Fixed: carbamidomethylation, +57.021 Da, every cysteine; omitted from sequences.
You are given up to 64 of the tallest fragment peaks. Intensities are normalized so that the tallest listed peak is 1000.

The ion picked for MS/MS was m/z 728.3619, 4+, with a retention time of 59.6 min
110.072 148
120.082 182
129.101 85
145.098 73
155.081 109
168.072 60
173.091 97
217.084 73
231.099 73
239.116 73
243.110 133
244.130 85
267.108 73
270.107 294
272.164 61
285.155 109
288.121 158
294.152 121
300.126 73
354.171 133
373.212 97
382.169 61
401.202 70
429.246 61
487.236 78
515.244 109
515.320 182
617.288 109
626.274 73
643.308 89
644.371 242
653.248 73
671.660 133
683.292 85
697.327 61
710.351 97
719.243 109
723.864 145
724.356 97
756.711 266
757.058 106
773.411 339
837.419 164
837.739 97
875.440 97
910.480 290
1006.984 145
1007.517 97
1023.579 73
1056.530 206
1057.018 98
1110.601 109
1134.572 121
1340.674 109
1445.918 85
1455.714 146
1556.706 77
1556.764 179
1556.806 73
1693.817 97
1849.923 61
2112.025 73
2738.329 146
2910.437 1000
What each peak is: 110.072 H immonium, 145.098 a2, 155.081 b2-H2O, 173.091 b2, 231.099 int(ET), 243.110 int(NQ), 267.108 int(HE), 270.107 b3-H2O, 285.155 int(QGV), 288.121 b3, 401.202 b4, 515.244 b5, 515.320 y4, 626.274 b6-NH3, 643.308 b6, 644.371 y5, 671.660 y17^3, 683.292 b7-NH3, 723.864 prec-H2O^4, 756.711 y20^3, 773.411 y6, 837.419 y22^3, 910.480 y7, 1006.984 y17^2, 1056.530 y18^2, 1110.601 y9, 1134.572 y20^2, 1340.674 y11, 1455.714 b14, 1556.764 y13, 1693.817 y14, 1849.923 y16, 2112.025 y18, 2738.329 y24
Proposed peptide: ATDLNQGVVYGVHTDETSLHEELINR
Certainty: 0.99
Chemical formula: C124H196N36O45; Theoretical neutral mass: 2909.4155 Da; Mass error: +1.0 ppm; Share of listed intensity explained: 57%; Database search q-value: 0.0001; Observed mass: 2909.418 Da; Stretches of unproven order: A1-T2, G7-V8, G11-V12, E16-T17, S18-L19, L23-R26

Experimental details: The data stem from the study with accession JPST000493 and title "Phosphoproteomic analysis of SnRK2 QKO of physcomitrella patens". Sample conditions: organism: Physcomitrella patens. Proteolysis was carried out with trypsin. The instrument used was TripleTOF 5600.